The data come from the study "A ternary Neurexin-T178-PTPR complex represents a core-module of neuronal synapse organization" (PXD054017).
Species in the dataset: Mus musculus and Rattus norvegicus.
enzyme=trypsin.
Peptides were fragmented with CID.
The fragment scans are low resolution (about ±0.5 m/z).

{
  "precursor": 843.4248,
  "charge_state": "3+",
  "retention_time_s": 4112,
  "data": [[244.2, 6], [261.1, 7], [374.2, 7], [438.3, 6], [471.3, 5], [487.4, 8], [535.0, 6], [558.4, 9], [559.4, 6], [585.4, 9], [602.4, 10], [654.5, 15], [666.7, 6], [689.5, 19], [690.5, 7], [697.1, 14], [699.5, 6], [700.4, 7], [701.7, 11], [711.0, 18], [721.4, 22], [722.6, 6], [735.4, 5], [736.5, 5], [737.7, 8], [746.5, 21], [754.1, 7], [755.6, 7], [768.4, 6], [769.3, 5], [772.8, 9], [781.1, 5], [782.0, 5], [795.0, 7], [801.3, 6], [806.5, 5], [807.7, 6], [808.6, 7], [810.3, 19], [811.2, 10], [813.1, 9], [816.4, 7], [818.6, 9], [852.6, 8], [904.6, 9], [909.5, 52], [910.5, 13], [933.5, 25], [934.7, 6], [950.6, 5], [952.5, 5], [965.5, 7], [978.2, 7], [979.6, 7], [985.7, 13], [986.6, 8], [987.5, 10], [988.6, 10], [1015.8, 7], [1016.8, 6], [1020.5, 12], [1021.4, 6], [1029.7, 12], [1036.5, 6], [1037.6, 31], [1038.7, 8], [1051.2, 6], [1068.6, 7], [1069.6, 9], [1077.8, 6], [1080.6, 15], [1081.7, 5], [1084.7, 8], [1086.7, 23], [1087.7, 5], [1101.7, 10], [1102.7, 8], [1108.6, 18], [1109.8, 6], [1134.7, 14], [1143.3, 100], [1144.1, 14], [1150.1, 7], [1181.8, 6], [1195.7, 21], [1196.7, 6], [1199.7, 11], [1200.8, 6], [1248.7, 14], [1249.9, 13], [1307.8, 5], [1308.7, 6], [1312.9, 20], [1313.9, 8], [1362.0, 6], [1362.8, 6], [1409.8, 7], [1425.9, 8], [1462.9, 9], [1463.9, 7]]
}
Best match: NLDLKGDLYM[+15.9949]AGLAQGMYSNLPK [probable]
Mods: oxidation on M10
Monoisotopic mass: 2527.2451 Da
Precursor error: +3.0 ppm
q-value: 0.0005
Order taken from the database: N1-G12, G16-M17, P22-K23
Matched peaks:
- 244.2: y(2)
- 438.3: b(4)-18
- 471.3: y(4)
- 558.4: y(5)
- 602.4: y(11)-18^2+
- 654.5: b(12)^2+
- 711.0: b(13)^2+
- 721.4: y(6)
- 746.5: b(14)^2+
- 810.3: b(15)^2+
- 904.6: b(17)^2+
- 909.5: y(8)
- 910.5: y(8) M+1
- 1020.5: y(9)-17 or b(19)-18^2+
- 1029.7: b(19)^2+
- 1037.6: y(9)
- 1038.7: y(9) M+1
- 1084.7: y(20)-18^2+
- 1086.7: b(20)^2+
- 1108.6: y(10)
- 1109.8: y(10) M+1
- 1143.3: b(21)^2+
- 1307.8: b(12)